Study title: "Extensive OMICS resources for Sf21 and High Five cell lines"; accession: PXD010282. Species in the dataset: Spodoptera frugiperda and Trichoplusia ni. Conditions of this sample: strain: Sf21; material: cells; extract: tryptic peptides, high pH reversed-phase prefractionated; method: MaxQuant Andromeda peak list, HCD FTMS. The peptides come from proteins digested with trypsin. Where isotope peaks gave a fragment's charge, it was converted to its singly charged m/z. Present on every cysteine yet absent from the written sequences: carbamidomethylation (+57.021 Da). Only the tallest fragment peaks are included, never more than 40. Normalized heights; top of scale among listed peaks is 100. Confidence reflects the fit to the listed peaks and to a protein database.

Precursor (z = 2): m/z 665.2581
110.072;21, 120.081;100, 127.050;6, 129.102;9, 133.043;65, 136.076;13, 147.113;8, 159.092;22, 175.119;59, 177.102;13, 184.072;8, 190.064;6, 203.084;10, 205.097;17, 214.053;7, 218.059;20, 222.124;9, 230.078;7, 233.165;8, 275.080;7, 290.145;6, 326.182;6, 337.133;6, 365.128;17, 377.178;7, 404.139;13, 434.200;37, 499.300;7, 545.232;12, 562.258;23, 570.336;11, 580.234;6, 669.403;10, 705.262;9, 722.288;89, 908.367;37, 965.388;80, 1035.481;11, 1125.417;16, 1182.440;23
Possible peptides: {"FGCGWCQGSDR": "99%"}
Mods: only the fixed ones | Chemical formula: C54H76N18O18S2 | Error: -0.7 ppm | Explained intensity: 81% | Bond coverage: 10 of 10 | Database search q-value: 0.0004 | Observed mass: 1328.502 Da
Peaks accounted for:
| m/z | ion |
|---|---|
| 120.08 | immonium F |
| 133.04 | immonium C(cam) |
| 159.09 | immonium W |
| 175.12 | y1 |
| 177.10 | a2 |
| 190.06 | int. GC-CO |
| 205.10 | b2 |
| 218.06 | int. GC |
| 275.08 | int. GCG |
| 290.15 | y2 |
| 337.13 | a3 |
| 365.13 | b3 |
| 377.18 | y3 |
| 404.14 | b4-H2O |
| 434.20 | y4 |
| 545.23 | y5-NH3 |
| 562.26 | y5 |
| 705.26 | y6-NH3 |
| 722.29 | y6 |
| 908.37 | y7 |
| 965.39 | y8 |
| 1125.42 | y9 |
| 1182.44 | y10 |